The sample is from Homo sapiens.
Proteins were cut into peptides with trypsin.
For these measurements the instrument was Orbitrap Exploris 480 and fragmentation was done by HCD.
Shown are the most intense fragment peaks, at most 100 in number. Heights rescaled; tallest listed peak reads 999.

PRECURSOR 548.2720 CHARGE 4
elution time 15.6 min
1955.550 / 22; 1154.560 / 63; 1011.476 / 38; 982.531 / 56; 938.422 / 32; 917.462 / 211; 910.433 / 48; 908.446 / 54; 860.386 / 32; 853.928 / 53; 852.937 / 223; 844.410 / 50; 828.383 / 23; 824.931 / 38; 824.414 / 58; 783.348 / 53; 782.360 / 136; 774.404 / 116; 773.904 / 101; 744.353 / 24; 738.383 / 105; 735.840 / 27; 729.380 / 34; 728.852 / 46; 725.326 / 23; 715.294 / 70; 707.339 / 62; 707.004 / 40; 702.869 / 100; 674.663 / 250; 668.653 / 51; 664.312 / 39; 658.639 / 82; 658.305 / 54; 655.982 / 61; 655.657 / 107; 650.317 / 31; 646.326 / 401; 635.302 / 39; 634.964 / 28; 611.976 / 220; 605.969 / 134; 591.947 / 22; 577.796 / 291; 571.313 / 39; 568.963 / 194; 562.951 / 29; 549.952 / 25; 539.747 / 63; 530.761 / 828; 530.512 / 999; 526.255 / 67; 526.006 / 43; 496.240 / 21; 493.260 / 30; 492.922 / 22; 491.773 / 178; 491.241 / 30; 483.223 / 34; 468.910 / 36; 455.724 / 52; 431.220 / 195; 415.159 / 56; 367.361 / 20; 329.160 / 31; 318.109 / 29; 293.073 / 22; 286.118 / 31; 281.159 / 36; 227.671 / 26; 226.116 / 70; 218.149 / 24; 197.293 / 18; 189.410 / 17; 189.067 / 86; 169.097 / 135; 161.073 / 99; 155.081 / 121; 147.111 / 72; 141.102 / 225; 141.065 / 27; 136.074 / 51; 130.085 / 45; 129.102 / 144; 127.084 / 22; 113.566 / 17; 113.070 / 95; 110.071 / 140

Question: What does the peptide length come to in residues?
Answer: 22 residues.

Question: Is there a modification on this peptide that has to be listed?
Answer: No, there is none to report.

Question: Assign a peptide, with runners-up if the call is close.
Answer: APGMEGTAALHGDSPARPQQAK
Probability correct: 99%

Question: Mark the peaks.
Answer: 110.071 (H immonium); 127.084 (internal PG-CO); 129.102 (y1-H2O); 130.085 (y1-NH3); 141.102 (a2); 147.111 (y1); 155.081 (internal PG); 161.073 (internal GM-CO); 169.097 (b2); 189.067 (internal GM); 218.149 (y2); 226.116 (b3); 286.118 (internal PGM); 318.109 (internal GME); 415.159 (internal PGME); 431.220 (y12(3+)); 468.910 (y13(3+)); 491.773 (y9(2+)); 530.512 (y21(4+)); 530.761 (y21(4+) iso1); 549.952 (y16(3+)); 568.963 (y17(3+)); 571.313 (y5); 577.796 (y11(2+)); 611.976 (y18(3+)); 646.326 (y12(2+)); 655.657 (y19(3+)); 658.305 (b20(3+)); 658.639 (b20(3+) iso1); 674.663 (y20(3+)); 702.869 (y13(2+)); 707.004 (y21(3+)); 707.339 (y21(3+) iso1); 715.294 (b8); 729.380 (y14-H2O(2+)); 738.383 (y14(2+)); 773.904 (y15(2+)); 774.404 (y15(2+) iso1); 824.414 (y16(2+)); 844.410 (y17-NH3(2+)); 852.937 (y17(2+)); 908.446 (y18-H2O(2+)); 917.462 (y18(2+)); 982.531 (y9); 1011.476 (y20(2+))